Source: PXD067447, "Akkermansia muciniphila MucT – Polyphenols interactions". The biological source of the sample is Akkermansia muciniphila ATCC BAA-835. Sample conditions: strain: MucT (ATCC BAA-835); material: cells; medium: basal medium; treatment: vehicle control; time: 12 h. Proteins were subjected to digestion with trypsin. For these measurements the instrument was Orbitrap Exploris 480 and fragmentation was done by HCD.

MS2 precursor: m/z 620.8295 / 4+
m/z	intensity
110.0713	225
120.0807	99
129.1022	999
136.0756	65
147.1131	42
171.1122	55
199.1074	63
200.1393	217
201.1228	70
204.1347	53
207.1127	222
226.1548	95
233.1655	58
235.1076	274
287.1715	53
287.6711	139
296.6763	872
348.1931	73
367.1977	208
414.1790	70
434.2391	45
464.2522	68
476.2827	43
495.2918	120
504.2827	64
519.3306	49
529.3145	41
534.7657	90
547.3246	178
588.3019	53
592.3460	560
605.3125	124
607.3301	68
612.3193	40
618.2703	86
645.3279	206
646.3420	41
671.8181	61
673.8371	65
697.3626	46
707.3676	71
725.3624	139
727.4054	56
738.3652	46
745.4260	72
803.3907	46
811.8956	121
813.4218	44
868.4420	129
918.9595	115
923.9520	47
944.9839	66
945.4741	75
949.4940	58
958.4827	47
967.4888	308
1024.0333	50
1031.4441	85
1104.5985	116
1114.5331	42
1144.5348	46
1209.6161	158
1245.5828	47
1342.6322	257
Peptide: AKSFLPTIFEHPYEIDPKYGK - high
Modified residues: none
Formula: C119H174N26O32
Monoisotopic mass: 2479.2787 Da
Source protein: Alpha-glucan phosphorylase (Amuc_0235, B2UMC9)
Protein positions: 2-22
Precursor neutral mass: 2479.289 Da
Order not fixed by the main ion series: A1-K2, P12-Y13, E14-I15
Annotation: y1-H2O 129.1022, y5(2+) 296.6763, y5 592.3460, y16(2+) 967.4888, internal SF 235.1076, H immonium 110.0713, internal SF-CO 207.1127, b2 200.1393, y3 367.1977, y16(3+) 645.3279, b5 547.3246, y10 1209.6161, internal PTIFEH 725.3624, y14(2+) 868.4420, y10(2+) 605.3125, y13(2+) 811.8956, y4 495.2918, y15(2+) 918.9595, F immonium 120.0807, internal PK 226.1548, internal SFL 348.1931, b7 745.4260, y6 707.3676, internal FEH 414.1790, b16(2+) 944.9839, Y immonium 136.0756, y11(2+) 673.8371, internal PT 199.1074, y8 949.4940, internal PT-CO 171.1122, internal PTIFE 588.3019, y2 204.1347, b3 287.1715, y17(2+) 1024.0333, a5 519.3306, y16-H2O(2+) 958.4827, y12(2+) 738.3652, y13-NH3(2+) 803.3907, b4 434.2391, y1 147.1131, b5-H2O 529.3145